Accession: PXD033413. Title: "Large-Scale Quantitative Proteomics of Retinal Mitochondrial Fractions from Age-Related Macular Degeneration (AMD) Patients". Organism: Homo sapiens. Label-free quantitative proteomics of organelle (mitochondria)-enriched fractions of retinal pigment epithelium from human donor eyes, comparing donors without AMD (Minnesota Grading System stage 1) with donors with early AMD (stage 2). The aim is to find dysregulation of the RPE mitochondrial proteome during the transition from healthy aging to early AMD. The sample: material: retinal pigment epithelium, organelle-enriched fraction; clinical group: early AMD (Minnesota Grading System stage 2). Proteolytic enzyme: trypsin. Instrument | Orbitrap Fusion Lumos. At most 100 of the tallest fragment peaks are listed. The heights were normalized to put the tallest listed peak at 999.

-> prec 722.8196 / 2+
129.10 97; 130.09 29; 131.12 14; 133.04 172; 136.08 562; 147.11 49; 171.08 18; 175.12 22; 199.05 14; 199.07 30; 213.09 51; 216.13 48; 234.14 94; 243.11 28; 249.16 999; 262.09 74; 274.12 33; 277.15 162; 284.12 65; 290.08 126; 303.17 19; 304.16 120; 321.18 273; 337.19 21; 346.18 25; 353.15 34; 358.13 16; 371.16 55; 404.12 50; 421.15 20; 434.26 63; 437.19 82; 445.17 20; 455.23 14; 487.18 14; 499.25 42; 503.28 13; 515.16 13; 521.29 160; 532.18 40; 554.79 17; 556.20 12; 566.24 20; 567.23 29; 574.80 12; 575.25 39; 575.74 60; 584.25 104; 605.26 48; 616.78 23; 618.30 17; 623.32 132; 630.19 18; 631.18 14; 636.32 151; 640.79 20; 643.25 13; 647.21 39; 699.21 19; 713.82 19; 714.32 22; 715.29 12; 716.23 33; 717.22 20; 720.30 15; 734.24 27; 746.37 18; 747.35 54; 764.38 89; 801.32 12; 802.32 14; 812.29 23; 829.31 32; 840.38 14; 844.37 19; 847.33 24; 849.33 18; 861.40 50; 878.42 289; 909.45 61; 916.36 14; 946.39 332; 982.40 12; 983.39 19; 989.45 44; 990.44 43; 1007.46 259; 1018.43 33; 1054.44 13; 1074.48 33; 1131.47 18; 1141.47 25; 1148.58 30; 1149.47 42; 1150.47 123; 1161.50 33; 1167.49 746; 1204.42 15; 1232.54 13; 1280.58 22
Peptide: PDASKPEDWDER (90%)
Formula: C61H89N17O24 | Monoisotopic mass: 1443.6266 Da | Explained intensity: 13% | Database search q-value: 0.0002 | Protein match: Calreticulin (CALR, P27797) | Taxon: Homo sapiens | Neutral mass: 1443.625 Da
Annotated peaks: 175.12 y_1; 213.09 b_2; 284.12 b_3; 304.16 y_2; 353.15 b_4-H2O; 371.16 b_4; 499.25 b_5; 605.26 y_4; 616.78 y_10²⁺; 713.82 p-H2O²⁺; 714.32 p-H2O²⁺ isotope; 720.30 y_5; 849.33 y_6; 946.39 y_7; 1074.48 y_8; 1141.47 b_10; 1161.50 y_9; 1232.54 y_10
Probable co-eluting peptide: YIC[Carbamidomethyl]ENQDSISSK, charge 2, m/z 722.32; its peaks: 147.11 y_1; 234.14 y_2; 277.15 b_2; 321.18 y_3; 434.26 y_4; 437.19 b_3; 521.29 y_5; 636.32 y_6; 764.38 y_7; 878.42 y_8; 1007.46 y_9; 1167.49 y_10; 1280.58 y_11